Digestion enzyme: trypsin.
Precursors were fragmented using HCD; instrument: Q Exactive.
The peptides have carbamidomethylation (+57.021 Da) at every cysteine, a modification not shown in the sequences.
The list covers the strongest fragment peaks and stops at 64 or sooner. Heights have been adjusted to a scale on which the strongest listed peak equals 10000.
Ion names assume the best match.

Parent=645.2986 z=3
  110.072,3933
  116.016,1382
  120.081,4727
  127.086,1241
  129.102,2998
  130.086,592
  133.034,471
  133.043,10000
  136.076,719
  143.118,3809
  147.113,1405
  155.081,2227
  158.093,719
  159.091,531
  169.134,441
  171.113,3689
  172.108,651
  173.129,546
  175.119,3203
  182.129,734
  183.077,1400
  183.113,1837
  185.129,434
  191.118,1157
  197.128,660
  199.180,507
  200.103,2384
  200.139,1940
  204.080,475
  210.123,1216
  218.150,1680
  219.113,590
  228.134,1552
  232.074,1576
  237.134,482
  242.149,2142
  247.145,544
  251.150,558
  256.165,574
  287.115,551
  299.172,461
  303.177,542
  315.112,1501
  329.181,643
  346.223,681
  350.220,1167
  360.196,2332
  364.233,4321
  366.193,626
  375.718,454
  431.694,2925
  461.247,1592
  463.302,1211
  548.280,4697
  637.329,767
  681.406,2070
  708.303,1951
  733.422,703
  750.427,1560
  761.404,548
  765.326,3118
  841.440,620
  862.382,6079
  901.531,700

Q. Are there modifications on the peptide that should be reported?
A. Negative.

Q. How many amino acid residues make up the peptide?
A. It has 18 residues.

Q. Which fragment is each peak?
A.
* 175.119 = y1 +R
* 303.177 = y3 +GA
* 360.196 = y4 +G
* 461.247 = y5 +T
* 548.280 = y6 +S
* 708.303 = y7 +C
* 765.326 = y8 +G
* 862.382 = y9 +P
* 431.694 = y9++
* 364.233 = b3 +LLH
* 463.302 = b4 +V
* 681.406 = b6 +FA
* 841.440 = b7 +C
* 158.093 = y1-NH3
* 346.223 = b3-H2O
* 199.180 = a2
* 127.086 = int PG-CO
* 155.081 = int PG
* 191.118 = int FA-CO
* 204.080 = int AC-CO
* 219.113 = int FA
* 232.074 = int AC
* 237.134 = int HV
* 247.145 = int VF
* 251.150 = int LH
* 315.112 = int CPG
* 350.220 = int LHV
* 110.072 = Imm-H
* 120.081 = Imm-F
* 133.043 = Imm-C(cam)

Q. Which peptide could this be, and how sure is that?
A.
* LLHVFACACPGCSTGGAR (confidence 99%)

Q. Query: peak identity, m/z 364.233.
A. m/z 364.233 is due to b3, that is, the first 3 residues (LLH), charge 1+.

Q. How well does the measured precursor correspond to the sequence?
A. Taking 645.2992 as the calculated m/z, the error equals -0.9 ppm.